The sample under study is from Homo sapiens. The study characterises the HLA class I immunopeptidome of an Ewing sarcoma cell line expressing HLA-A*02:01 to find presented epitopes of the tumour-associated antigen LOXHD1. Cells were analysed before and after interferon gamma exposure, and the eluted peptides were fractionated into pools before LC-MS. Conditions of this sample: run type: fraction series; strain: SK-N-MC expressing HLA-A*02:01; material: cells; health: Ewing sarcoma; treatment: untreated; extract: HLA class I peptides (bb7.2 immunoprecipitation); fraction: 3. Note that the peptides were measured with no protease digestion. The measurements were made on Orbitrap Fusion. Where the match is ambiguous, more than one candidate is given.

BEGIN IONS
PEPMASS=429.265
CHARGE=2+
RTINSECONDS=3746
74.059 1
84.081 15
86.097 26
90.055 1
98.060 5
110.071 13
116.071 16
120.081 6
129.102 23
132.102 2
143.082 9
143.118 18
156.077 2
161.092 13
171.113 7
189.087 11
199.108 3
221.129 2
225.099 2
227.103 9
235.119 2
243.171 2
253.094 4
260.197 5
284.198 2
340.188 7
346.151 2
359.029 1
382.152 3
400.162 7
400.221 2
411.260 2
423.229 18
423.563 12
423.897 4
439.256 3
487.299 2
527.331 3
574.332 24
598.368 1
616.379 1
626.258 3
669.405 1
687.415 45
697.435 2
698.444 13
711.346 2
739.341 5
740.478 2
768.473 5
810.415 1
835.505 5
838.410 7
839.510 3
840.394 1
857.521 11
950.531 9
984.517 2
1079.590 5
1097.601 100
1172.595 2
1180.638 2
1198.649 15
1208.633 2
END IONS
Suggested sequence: GLLSRLGAA [99%]
PTMs: none; Molecular formula: C37H68N12O11; Monoisotopic mass: 856.5131 Da; Explained intensity: 32%; Bond coverage: 6 of 8; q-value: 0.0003; Source protein: Integrin alpha-6 (ITGA6, P23229); Position in protein: 15-23; Neutral mass: 856.515 Da
Labelled peaks: 90.055 -> y1; 161.092 -> y2; 487.299 -> y5; 574.332 -> y6; 687.415 -> y7; 171.113 -> b2; 284.198 -> b3; 527.331 -> b5; 697.435 -> b7; 768.473 -> b8; 143.082 -> y2-H2O; 669.405 -> y7-H2O; 143.118 -> a2; 740.478 -> a8; 857.521 -> precursor; 86.097 -> imm L/I
Probably mixed in: STFDHPELVKL [z=3] - 132.102 -> y1; 189.087 -> b2; 260.197 -> y2; 698.444 -> y6; 835.505 -> y7; 950.531 -> y8; 1097.601 -> y9; 1198.649 -> y10